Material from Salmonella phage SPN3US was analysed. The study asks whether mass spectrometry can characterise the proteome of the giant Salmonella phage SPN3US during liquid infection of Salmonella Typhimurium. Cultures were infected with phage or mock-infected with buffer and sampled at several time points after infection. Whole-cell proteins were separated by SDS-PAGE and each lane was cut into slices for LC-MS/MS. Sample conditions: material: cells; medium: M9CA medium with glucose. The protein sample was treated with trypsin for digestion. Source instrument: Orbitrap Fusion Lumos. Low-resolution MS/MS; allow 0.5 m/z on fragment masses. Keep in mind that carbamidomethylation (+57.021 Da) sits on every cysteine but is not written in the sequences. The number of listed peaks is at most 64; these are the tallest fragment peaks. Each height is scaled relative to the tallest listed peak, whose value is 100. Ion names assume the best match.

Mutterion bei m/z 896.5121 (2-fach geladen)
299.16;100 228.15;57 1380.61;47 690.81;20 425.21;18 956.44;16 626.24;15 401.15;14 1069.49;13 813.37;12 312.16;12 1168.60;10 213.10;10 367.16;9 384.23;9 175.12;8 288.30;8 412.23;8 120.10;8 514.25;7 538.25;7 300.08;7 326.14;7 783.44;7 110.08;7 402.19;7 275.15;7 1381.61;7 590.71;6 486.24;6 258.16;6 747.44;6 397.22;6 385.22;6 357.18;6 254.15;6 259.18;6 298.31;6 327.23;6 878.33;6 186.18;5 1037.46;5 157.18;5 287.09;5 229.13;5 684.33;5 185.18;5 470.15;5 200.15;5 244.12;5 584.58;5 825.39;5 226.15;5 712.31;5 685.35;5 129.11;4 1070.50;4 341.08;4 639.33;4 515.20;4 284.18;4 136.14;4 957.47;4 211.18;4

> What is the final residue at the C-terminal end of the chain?
R = arginine.

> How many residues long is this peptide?
Number of residues: 15.

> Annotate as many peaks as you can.
imm H 110.08, imm F 120.10, y1 175.12, a2 200.15, b2-17 211.18, b2 228.15, y2 288.30, b3 299.16, a4 384.23, b4 412.23, y3 425.21, y4 538.25, y5 685.35, y11^2+ 690.81, y12^2+ 747.44, y6 813.37, y7 956.44, y7 M+1 957.47, y8 1069.49, y8 M+1 1070.50, y9 1168.60, y11 1380.61, y11 M+1 1381.61

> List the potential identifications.
LNALPDVLE[+14.0157]QFIHLR 90%

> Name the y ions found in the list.
y1, y2, y3, y4, y5, y6, y7, y8, y9, y11 and y12.

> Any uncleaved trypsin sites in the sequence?
No, none.